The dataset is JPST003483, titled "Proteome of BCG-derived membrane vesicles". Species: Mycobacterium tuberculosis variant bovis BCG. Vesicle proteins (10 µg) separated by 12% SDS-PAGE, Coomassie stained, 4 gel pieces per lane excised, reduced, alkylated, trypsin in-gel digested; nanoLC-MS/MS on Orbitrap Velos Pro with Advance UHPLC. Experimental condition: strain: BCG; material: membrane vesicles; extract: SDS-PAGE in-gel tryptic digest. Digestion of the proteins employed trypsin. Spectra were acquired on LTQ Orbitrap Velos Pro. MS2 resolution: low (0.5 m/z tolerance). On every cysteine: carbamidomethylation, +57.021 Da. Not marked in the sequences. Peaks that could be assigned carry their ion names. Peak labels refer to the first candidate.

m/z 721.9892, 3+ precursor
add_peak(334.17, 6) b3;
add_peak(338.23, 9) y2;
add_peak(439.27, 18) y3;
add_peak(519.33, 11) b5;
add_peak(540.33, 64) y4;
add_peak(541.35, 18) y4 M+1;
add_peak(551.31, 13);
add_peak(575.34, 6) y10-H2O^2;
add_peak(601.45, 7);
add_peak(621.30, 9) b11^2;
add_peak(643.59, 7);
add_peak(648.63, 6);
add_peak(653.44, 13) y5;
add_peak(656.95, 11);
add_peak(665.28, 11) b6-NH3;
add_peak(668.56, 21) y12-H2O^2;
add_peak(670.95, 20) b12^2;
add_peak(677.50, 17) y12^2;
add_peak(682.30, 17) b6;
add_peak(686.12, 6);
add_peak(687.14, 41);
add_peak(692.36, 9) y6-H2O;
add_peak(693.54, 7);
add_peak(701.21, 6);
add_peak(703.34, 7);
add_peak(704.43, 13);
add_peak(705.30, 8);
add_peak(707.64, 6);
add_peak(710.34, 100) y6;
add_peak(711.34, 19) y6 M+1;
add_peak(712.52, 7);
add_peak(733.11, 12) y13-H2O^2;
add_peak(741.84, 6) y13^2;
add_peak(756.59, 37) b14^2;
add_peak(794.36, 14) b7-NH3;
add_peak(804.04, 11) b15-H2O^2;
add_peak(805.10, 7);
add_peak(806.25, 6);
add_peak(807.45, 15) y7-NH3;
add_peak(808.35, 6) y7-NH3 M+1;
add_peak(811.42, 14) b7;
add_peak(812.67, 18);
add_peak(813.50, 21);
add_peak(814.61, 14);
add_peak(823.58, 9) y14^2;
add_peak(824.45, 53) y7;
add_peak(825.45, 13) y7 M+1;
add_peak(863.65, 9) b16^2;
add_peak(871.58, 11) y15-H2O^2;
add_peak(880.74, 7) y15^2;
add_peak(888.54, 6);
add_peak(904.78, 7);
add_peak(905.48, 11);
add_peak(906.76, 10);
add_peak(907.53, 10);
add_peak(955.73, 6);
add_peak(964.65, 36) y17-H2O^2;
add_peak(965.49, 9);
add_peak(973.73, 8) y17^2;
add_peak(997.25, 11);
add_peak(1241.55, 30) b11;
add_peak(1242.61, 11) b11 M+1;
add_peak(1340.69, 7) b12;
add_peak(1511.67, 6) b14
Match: AFDANYEGEEDVNGLTTYR
Reliability: 0.99
Other contenders: none
Error: +3.0 ppm
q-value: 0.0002
Measured neutral mass: 2162.946 Da
Order taken from the database: A1-F2, G8-D11, Y18-R19